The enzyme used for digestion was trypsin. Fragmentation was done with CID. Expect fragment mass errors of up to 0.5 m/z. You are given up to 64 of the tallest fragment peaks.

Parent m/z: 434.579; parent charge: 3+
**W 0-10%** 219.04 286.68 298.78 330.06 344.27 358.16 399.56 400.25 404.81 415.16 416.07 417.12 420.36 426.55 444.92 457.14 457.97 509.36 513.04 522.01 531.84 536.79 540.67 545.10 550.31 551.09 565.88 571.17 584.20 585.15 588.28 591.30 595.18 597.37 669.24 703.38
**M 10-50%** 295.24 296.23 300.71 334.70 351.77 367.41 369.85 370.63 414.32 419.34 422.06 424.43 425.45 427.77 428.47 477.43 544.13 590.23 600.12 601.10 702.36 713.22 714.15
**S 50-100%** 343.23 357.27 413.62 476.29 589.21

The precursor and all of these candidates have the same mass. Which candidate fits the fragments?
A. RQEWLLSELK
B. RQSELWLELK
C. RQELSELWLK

Option A, RQEWLLSELK. The b and y ion matches total 15 for A, 5 for B and 6 for C.

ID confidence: 0.99
Annotation:
476.29,y4
589.21,y5
295.24,y5^2
702.36,y6
351.77,y6^2
444.92,y7^2
509.36,y8^2
600.12,b4
300.71,b4^2
713.22,b5
357.27,b5^2
413.62,b6^2
457.14,b7^2
428.47,precursor-H2O^3
590.23,y5+i
601.10,b4+i
703.38,y6+i
714.15,b5+i